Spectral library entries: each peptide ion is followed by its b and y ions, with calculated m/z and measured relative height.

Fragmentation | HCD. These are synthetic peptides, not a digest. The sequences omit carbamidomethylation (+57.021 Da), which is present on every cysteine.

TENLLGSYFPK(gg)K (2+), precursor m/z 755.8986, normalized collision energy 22
147.113 7 y1
231.098 8 b2
345.140 19 b3
389.251 1 y2
458.225 31 b4
486.303 46 y3
527.290 1 y8++
571.309 25 b5
628.330 4 b6
633.372 17 y4
640.854 16 y10++
705.375 2 y11++
715.362 4 b7
796.435 12 y5
878.425 5 b8
883.467 18 y6
940.489 100 y7
1025.494 10 b9
1053.573 39 y8
1166.657 7 y9
1280.700 7 y10
1364.684 7 b11

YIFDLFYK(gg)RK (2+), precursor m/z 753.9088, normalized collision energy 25
147.113 3 y1
277.155 37 b2
303.214 7 y2
424.223 6 b3
484.787 14 y6++
539.250 29 b4
542.301 12 y7++
545.352 11 y3
615.835 100 y8++
652.334 9 b5
672.377 20 y9++
680.856 5 b9++
708.415 25 y4
799.403 4 b6
855.484 44 y5
968.568 30 y6
1083.595 20 y7
1204.604 3 b8
1230.663 45 y8
1360.705 3 b9

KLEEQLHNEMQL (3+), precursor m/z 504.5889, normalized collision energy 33
132.102 37 y1
242.186 4 b2
260.160 2 y2
371.229 3 b3
391.201 1 y3
439.740 12 b7++
496.762 32 b8++
500.271 2 b4
561.283 100 b9++
626.803 17 b10++
628.330 2 b5
690.832 3 b11++
741.414 5 b6
878.473 5 b7
1121.559 1 b9
1252.599 1 b10

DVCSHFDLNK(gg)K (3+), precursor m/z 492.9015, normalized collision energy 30
147.113 5 y1
215.103 10 b2
389.251 7 y2
503.294 7 y3
508.270 26 y7++
551.786 17 y8++
616.378 7 y4
631.801 100 y9++
681.335 5 y10++
731.405 11 y5
861.320 1 b7
878.473 16 y6
1015.532 3 y7

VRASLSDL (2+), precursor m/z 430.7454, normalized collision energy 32
132.102 52 y1
247.129 27 y2
256.177 3 b2
264.169 2 b5++
327.214 7 b3
334.161 2 y3
414.246 44 b4
527.330 34 b5
614.362 29 b6
729.389 100 b7

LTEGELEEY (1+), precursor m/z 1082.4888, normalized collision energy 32
182.081 41 y1
215.139 78 b2
311.124 14 y2
344.182 26 b3
401.203 55 b4
440.166 5 y3
530.246 100 b5
553.250 4 y4
643.330 21 b6
772.372 11 b7
901.415 4 b8

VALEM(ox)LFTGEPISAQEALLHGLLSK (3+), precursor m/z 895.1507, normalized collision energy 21
413.239 25 b4
560.275 25 b5
673.359 38 b6
788.956 38 y15++
820.427 25 b7
853.478 25 y16++
881.989 100 y17++
921.475 12 b8
932.512 88 y18++
1006.047 100 y19++
1062.589 38 y20++
1136.106 25 y21++
1200.628 12 y22++

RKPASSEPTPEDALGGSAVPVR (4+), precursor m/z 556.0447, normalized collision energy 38
175.119 15 y1
186.124 5 y3++
274.187 3 y2
285.203 4 b2
371.240 45 y3
378.704 6 b7++
427.230 8 b8++
453.293 4 b4
470.309 23 y4
477.754 31 b9++
540.325 2 b5
541.346 21 y5
590.801 7 b11++
627.357 3 b6
628.378 14 y6
634.336 2 y13++
648.315 43 b12++
683.833 24 b13++
685.399 28 y7
740.376 2 b14++
742.421 100 y8
756.400 26 b7
853.453 2 b8
855.505 8 y9
954.500 20 b9
1041.569 2 y11
1180.596 1 b11

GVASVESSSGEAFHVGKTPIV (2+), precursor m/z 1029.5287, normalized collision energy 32
157.097 41 b2
228.134 38 b3
231.170 11 y2
315.166 50 b4
328.223 100 y3
414.235 13 b5
429.271 26 y4
543.277 9 b6
557.366 7 y5
614.387 33 y6
671.362 4 y13++
713.456 21 y7
822.915 9 y16++
850.515 35 y8
865.921 12 b18++
872.449 6 y17++
915.965 11 y18++
951.484 13 y19++
970.989 6 b20++
997.583 13 y9
1068.620 16 y10
1197.663 7 y11
1254.684 19 y12
1341.716 24 y13
1345.602 25 b14
1428.748 26 y14
1444.670 22 b15
1515.780 44 y15
1629.787 7 b17
1644.823 34 y16
1730.834 4 b18
1743.891 8 y17

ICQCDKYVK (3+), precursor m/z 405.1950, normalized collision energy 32
147.113 100 y1
246.181 35 y2
269.173 2 y4++
274.122 10 b2
402.181 2 b3
406.702 4 y6++
409.245 26 y3
470.731 5 y7++
537.340 19 y4
550.747 47 y8++
652.366 16 y5
812.397 42 y6
940.456 4 y7

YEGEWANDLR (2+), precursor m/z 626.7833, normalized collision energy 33
175.119 12 y1
288.203 27 y2
293.113 46 b2
350.135 18 b3
387.698 3 y6++
403.230 5 y3
479.177 6 b4
517.273 19 y4
588.310 49 y5
665.257 2 b5
774.389 61 y6
903.432 11 y7
960.453 100 y8
1089.496 14 y9